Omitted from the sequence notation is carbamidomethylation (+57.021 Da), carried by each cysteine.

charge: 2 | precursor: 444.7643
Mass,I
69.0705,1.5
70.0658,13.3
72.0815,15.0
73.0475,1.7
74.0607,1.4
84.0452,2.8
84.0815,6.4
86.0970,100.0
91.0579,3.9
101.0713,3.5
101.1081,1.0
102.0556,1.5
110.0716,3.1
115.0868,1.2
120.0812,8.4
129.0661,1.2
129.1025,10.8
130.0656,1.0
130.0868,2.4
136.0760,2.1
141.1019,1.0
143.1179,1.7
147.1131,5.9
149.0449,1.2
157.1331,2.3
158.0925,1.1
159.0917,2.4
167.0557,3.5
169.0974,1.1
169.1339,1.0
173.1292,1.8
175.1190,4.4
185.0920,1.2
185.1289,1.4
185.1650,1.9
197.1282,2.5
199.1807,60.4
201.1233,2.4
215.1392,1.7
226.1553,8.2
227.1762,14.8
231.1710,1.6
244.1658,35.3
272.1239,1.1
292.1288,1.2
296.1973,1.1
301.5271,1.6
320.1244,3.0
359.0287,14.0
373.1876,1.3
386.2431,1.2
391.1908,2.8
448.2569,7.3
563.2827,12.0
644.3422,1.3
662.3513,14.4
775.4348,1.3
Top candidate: LIVN[Deamidated]GFPK
Confidence: 99%
Modified residues: deamidation on N4
Molecular formula: C43H69N9O11
Precursor mass error: +2.7 ppm
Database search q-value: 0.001
What each peak is: 147.1131 is y1, 244.1658 is y2, 448.2569 is y4, 563.2827 is y5, 662.3513 is y6, 775.4348 is y7, 227.1762 is b2, 129.1025 is y1-H2O, 130.0868 is y1-NH3, 226.1553 is y2-H2O, 199.1807 is a2, 272.1239 is internal VN[Deamidated]G, 320.1244 is internal N[Deamidated]GF, 70.0658 is imm P, 72.0815 is imm V, 84.0815 is imm K-NH3, 86.0970 is imm L/I, 101.1081 is imm K, 120.0812 is imm F

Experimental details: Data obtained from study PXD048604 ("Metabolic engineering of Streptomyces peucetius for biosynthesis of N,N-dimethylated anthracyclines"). The sample material stems from Streptomyces peucetius subsp. caesius. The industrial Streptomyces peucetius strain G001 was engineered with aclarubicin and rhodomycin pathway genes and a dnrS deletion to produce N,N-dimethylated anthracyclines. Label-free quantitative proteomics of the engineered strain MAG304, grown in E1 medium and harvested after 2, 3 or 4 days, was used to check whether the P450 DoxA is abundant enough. Proteins were subjected to digestion with trypsin. Data were collected with HCD fragmentation on Q Exactive HF.